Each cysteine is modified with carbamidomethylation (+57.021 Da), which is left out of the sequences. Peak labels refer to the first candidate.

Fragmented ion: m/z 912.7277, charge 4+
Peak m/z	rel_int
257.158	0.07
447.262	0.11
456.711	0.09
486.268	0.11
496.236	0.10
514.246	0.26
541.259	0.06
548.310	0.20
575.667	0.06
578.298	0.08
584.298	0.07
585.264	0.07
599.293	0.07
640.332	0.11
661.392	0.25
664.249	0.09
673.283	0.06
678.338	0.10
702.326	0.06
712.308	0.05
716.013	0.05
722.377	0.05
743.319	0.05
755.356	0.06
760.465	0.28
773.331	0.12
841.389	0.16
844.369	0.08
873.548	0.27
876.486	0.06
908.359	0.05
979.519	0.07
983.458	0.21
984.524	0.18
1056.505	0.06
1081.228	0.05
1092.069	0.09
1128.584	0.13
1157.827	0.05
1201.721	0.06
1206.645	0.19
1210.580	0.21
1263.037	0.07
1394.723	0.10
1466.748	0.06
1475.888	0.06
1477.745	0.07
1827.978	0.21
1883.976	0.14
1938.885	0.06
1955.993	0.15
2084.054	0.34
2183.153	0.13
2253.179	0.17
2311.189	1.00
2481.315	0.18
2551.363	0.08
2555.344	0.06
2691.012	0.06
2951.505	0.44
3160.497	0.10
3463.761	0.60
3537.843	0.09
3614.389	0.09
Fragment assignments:
447.262 → y4
548.310 → y5
661.392 → y6
760.465 → y7
873.548 → y8
1201.721 → y12
1883.976 → y17
2084.054 → y19
2183.153 → y20
1092.069 → y20++
2311.189 → y22
2481.315 → y24
3463.761 → y34
1394.723 → b15
1466.748 → y29-H2O++
514.246 → internal PITSD
541.259 → internal PTEAAA
First choice: LAPITSDPTEAAAVGAVEASFKCCSGAIIVLTKSGR
Probability correct: 90%
Elemental formula: C157H263N43O52S2; Calculated monoisotopic mass: 3646.8699 Da; Precursor error: +3.2 ppm; Intensity explained: 47%; Bonds covered: 13 of 35; Protein: Pyruvate kinase PKM (Pkm, P52480); Residues the ladder does not order: L1-A2, P3-A12, A13-V14, E18-A19, S20-C24, S25-I28, K33-R36

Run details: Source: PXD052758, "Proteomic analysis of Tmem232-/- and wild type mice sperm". Species: Mus musculus. Conditions of this sample: material: sperm from caudal epididymis; time: 8 weeks old; multiplexed genotypes: Tmem232 knockout and wild type. Protein digestion was performed with trypsin. Spectrometer: timsTOF Pro. These are deconvoluted peaks, so an ion of higher charge, the precursor included, can appear at its 1+ m/z.